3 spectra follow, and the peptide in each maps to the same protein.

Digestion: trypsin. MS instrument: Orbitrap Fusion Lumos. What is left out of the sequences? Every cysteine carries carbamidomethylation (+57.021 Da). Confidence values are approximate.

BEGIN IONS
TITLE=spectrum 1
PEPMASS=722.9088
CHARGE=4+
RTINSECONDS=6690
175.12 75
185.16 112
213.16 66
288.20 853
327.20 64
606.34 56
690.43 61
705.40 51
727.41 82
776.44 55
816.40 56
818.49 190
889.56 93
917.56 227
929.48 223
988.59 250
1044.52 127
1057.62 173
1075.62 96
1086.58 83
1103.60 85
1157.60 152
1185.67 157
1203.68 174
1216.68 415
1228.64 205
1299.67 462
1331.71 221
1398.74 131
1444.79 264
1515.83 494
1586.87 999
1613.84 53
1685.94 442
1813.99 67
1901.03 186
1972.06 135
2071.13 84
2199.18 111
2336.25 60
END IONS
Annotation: y1+ +R 175.12 | y2+ +I 288.20 | y7+ 727.41 | y10+ +GYR 1103.60 | y11+ +L 1216.68 | y12+ +D 1331.71 | y13+ +L 1444.79 | y14+ +A 1515.83 | y15+ +A 1586.87 | y16+ +V 1685.94 | y17+ +Q 1813.99 | y18+ +S 1901.03 | y19+ +A 1972.06 | y20+ +V 2071.13 | y21+ +Q 2199.18 | y22+ +H 2336.25 | b2+ +VL 213.16 | b3+ +N 327.20 | b6+ +ILH 690.43 | b7+ +Q 818.49 | b8+ +V 917.56 | b9+ +A 988.59 | b10+ +S 1075.62 | b11+ +Q 1203.68 | y10-NH3+ 1086.58 | b10-H2O+ 1057.62 | b11-H2O+ 1185.67 | a2+ 185.16 | a8+ 889.56
Peptide: VLNILHQVASQVAALDLGYRPGVADIR (near certain)

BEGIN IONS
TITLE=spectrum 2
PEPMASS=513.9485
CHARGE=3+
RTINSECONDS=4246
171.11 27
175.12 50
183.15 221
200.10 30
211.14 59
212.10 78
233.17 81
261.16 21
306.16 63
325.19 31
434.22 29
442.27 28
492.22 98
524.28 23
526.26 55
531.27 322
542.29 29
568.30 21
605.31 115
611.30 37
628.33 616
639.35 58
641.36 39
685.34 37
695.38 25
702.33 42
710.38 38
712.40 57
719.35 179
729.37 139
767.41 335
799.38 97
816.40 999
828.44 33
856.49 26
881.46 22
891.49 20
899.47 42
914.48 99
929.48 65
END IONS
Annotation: y1+ +R 175.12 | y4+ +GMA 434.22 | y5+ +P 531.27 | y6+ +P 628.33 | y7+ +T 729.37 | y8+ +V 828.44 | y9+ +A 899.47 | b2+ +AQ 200.10 | b5+ +QTL 542.29 | b6+ +V 641.36 | b7+ +A 712.40 | y6-NH3+ 611.30 | y9-H2O+ 881.46 | b5-H2O+ 524.28
Peptide: AQQTLVAVTPPGMAR (near certain)
Likely also present: LFGALYTSR [z=2] - b2+ 261.16 | y4+ 526.26 | y5+ 639.35 | y6+ 710.38 | y7+ 767.41 | y8+ 914.48

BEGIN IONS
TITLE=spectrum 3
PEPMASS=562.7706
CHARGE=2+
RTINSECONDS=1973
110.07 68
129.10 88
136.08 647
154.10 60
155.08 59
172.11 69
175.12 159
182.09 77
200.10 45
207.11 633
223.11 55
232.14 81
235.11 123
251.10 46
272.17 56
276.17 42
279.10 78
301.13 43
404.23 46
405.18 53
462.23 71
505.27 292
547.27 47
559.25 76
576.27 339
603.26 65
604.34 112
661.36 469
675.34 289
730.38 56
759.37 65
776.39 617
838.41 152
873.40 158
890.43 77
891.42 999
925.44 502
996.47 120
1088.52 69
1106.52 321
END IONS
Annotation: y1+ +R 175.12 | y2+ +G 232.14 | y4+ +TE 462.23 | y5+ +N 576.27 | y6+ +V 675.34 | y7+ +Y 838.41 | y8+ +S 925.44 | y9+ +A 996.47 | b2+ +QA 200.10 | y5-NH3+ 559.25 | b2-H2O+ 182.09 | a2+ 172.11 | immonium Y 136.08
Peptide: QASYVNTEGR (near certain)

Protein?
Molybdopterin oxidoreductase domain-containing protein (g.22928, A0A1B6G8P4, Cuerna arida).

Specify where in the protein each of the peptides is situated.
VLNILHQVASQVAALDLGYRPGVADIR (128-154), QASYVNTEGR (209-218), AQQTLVAVTPPGMAR (219-233).

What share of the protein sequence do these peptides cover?
The sequence coverage is 52 of 344 residues, equal to 15%.